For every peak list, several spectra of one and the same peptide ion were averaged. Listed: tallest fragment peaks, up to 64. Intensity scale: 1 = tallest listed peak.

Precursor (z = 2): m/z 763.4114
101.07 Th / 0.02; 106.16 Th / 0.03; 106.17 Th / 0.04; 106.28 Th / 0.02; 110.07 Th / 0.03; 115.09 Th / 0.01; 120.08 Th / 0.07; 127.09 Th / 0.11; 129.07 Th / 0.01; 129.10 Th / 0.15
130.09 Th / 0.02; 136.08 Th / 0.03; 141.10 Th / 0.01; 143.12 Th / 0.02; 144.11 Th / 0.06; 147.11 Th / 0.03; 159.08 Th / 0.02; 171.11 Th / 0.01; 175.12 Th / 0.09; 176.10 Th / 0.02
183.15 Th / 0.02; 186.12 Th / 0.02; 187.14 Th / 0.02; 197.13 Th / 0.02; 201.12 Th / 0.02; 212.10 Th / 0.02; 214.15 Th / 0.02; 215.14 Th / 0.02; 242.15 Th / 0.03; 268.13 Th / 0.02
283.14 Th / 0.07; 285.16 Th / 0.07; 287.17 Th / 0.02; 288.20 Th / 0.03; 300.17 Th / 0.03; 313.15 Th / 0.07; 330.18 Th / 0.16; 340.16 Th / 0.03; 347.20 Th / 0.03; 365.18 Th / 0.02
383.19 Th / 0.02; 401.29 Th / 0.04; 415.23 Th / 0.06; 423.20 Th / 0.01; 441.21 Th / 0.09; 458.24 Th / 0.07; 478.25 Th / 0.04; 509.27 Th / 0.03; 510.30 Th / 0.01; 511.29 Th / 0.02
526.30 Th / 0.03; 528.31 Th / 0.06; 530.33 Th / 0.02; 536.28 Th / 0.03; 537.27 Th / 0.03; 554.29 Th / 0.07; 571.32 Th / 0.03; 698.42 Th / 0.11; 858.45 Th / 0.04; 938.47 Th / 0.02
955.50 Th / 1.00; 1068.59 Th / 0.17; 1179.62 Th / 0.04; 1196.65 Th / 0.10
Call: TGK[+43.0058]QLPC[+57.0215]PAELLR [0.60]; else [+43.0058]-TGKQLPC[+57.0215]PAELLR [0.35]
Organism: Escherichia coli
Peak labels for the first candidate:
101.07 Th / 0.02 (immonium Q); 106.16 Th / 0.03 (unassigned); 106.17 Th / 0.04 (unassigned); 106.28 Th / 0.02 (unassigned); 110.07 Th / 0.03 (unassigned); 115.09 Th / 0.01 (unassigned); 120.08 Th / 0.07 (unassigned); 127.09 Th / 0.11 (unassigned); 129.07 Th / 0.01 (unassigned); 129.10 Th / 0.15 (unassigned)
130.09 Th / 0.02 (unassigned); 136.08 Th / 0.03 (unassigned); 141.10 Th / 0.01 (unassigned); 143.12 Th / 0.02 (unassigned); 144.11 Th / 0.06 (unassigned); 147.11 Th / 0.03 (unassigned); 159.08 Th / 0.02 (b(2)); 171.11 Th / 0.01 (unassigned); 175.12 Th / 0.09 (y(1)); 176.10 Th / 0.02 (unassigned)
183.15 Th / 0.02 (unassigned); 186.12 Th / 0.02 (unassigned); 187.14 Th / 0.02 (unassigned); 197.13 Th / 0.02 (unassigned); 201.12 Th / 0.02 (unassigned); 212.10 Th / 0.02 (unassigned); 214.15 Th / 0.02 (int QL-CO); 215.14 Th / 0.02 (unassigned); 242.15 Th / 0.03 (int QL); 268.13 Th / 0.02 (unassigned)
283.14 Th / 0.07 (unassigned); 285.16 Th / 0.07 (unassigned); 287.17 Th / 0.02 (unassigned); 288.20 Th / 0.03 (y(2)); 300.17 Th / 0.03 (int K[+43.0058]Q); 313.15 Th / 0.07 (b(3)-NH3); 330.18 Th / 0.16 (b(3)); 340.16 Th / 0.03 (unassigned); 347.20 Th / 0.03 (unassigned); 365.18 Th / 0.02 (unassigned)
383.19 Th / 0.02 (unassigned); 401.29 Th / 0.04 (y(3)); 415.23 Th / 0.06 (unassigned); 423.20 Th / 0.01 (unassigned); 441.21 Th / 0.09 (b(4)-NH3); 458.24 Th / 0.07 (b(4)); 478.25 Th / 0.04 (y(8)++); 509.27 Th / 0.03 (unassigned); 510.30 Th / 0.01 (int K[+43.0058]QLP); 511.29 Th / 0.02 (unassigned)
526.30 Th / 0.03 (unassigned); 528.31 Th / 0.06 (unassigned); 530.33 Th / 0.02 (y(4)); 536.28 Th / 0.03 (unassigned); 537.27 Th / 0.03 (unassigned); 554.29 Th / 0.07 (b(5)-NH3); 571.32 Th / 0.03 (b(5)); 698.42 Th / 0.11 (y(6)); 858.45 Th / 0.04 (y(7)); 938.47 Th / 0.02 (y(8)-NH3)
955.50 Th / 1.00 (y(8)); 1068.59 Th / 0.17 (y(9)); 1179.62 Th / 0.04 (y(10)-NH3); 1196.65 Th / 0.10 (y(10))

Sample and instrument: Species: Escherichia coli. How were the ions fragmented? By HCD.